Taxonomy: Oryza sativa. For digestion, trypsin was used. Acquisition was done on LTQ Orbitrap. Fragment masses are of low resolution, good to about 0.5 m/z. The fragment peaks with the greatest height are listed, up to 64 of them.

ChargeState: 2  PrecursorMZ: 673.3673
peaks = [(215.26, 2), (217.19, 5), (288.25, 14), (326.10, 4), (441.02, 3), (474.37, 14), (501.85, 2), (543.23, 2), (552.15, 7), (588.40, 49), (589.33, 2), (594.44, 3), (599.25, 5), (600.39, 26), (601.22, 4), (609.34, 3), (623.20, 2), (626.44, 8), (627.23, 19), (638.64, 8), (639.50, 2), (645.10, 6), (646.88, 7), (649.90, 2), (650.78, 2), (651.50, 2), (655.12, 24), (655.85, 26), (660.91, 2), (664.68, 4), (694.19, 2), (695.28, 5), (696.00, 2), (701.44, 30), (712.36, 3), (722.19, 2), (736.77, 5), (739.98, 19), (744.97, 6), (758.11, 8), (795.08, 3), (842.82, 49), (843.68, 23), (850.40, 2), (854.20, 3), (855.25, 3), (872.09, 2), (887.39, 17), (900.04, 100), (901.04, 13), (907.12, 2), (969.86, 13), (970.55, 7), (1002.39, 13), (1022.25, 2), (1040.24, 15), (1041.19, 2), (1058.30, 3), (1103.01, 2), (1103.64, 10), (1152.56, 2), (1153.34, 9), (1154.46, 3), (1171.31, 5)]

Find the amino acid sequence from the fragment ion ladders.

Precursor m/z 673.3673 at 2+ works out to 1344.720 Da neutral mass.

y ladder (C-terminus first), start = water + proton (19.018):
y2 288.25: +269.23 = possibly L/I + R (order not shown)
y3 474.37: +186.12 = W
y4 588.40: +114.03 = N
y5 701.44: +113.04 = L/I
y6 887.39: +185.95 = W
y7 1002.39: +115.00 = D
y8 1103.64: +101.25 = T
What is left from the last y ion to MH+: 242.09 = possibly E + L/I, or K/Q + N (order not shown)

These singly charged ions give only part of the sequence: [242.09]TDWLNW[269.23]. L = Leu or Ile.

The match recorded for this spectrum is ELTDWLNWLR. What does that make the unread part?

Gap 242.09 -> EL (242.127)
Gap 269.23 -> LR (269.185)
The whole peptide comes to 1344.683 Da, against 1344.720 measured.

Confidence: high, 99%
Annotation:
m/z 215.26: a2
m/z 288.25: y2
m/z 474.37: y3
m/z 588.40: y4
m/z 589.33: y4 M+1
m/z 627.23: b5-H2O
m/z 701.44: y5
m/z 887.39: y6
m/z 1002.39: y7
m/z 1103.64: y8